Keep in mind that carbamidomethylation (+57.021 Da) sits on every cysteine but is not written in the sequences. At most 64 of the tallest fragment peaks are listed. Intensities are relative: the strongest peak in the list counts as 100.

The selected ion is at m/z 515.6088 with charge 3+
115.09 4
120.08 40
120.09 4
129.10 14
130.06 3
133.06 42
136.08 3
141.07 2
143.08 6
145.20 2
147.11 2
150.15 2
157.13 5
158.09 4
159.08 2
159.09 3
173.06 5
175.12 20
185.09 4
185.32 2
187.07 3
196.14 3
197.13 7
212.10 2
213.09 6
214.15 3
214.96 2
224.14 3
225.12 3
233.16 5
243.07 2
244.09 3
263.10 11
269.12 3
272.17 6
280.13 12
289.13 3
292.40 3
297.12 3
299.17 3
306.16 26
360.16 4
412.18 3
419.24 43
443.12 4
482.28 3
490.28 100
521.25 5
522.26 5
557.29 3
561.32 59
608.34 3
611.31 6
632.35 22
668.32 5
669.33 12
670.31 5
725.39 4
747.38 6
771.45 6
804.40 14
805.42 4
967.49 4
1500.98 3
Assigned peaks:
  175.12 y1+
  306.16 y2+
  419.24 y3+
  490.28 y4+
  561.32 y5+
  632.35 y6+
  747.38 y7+
  804.40 y8+
  158.09 y1-NH3+
  289.13 y2-NH3+
  224.14 b2-H2O+
  225.12 b2-NH3+
  611.31 b5-NH3+
  214.15 a2+
  115.09 int AA-CO
  143.08 int AA
  159.08 int DA-CO
  173.06 int GD
  187.07 int DA
  244.09 int GDA
Sequence: QLKEELGDAAAIMR
ID confidence: 99%
Mods: none; Monoisotopic mass: 1543.8028 Da; Intensity explained: 56%; From protein: Advillin (AVIL, O75366); Position in protein: 724-737; Organism: Homo sapiens; Precursor neutral mass: 1543.805 Da

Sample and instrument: Sample origin: Homo sapiens. Note that fragmentation was by HCD.